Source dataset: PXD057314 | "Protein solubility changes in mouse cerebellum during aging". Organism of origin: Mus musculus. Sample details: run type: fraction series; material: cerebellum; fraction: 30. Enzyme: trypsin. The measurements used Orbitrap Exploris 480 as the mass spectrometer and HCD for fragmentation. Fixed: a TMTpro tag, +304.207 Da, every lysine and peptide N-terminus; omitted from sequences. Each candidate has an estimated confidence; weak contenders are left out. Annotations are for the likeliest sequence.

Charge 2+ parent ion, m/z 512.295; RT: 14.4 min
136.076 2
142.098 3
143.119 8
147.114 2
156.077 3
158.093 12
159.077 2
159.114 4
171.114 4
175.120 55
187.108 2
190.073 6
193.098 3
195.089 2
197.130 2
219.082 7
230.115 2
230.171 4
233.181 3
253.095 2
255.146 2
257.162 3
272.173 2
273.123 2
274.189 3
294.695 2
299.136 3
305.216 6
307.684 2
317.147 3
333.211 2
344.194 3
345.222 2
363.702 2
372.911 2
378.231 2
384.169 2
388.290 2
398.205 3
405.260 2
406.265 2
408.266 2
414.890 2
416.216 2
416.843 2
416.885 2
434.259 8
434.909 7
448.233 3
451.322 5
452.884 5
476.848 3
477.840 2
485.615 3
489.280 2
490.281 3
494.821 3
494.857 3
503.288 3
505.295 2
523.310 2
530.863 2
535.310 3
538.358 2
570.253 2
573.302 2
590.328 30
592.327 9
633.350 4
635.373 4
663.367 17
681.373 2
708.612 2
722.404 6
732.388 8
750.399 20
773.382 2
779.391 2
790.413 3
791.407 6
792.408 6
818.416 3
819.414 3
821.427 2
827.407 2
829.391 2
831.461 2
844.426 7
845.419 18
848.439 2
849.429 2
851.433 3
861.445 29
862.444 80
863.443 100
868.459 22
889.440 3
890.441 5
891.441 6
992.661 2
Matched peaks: {"y(1)": 175.120, "y(2)": 274.189, "y(5)": 489.280, "y(6)": 590.328, "b(1)": 434.259, "b(2)": 535.310, "b(3)": 592.327, "b(4)": 663.367, "b(5)": 750.399, "y(1)-NH3": 158.093, "y(2)-NH3": 257.162, "y(3)-NH3": 344.194, "y(6)-NH3": 573.302, "b(5)-H2O": 732.388, "b(6)-H2O": 831.461, "a(1)": 406.265, "a(4)": 635.373, "a(5)": 722.404, "precursor-H2O++": 503.288, "int. TGA": 230.115, "int. TGAS": 317.147, "tag ion": 305.216}
Best match: ETGASVR
ID confidence: good
Monoisotopic mass: 1022.5681 Da
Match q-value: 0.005
Species: Mus musculus
Precursor neutral mass: 1022.575 Da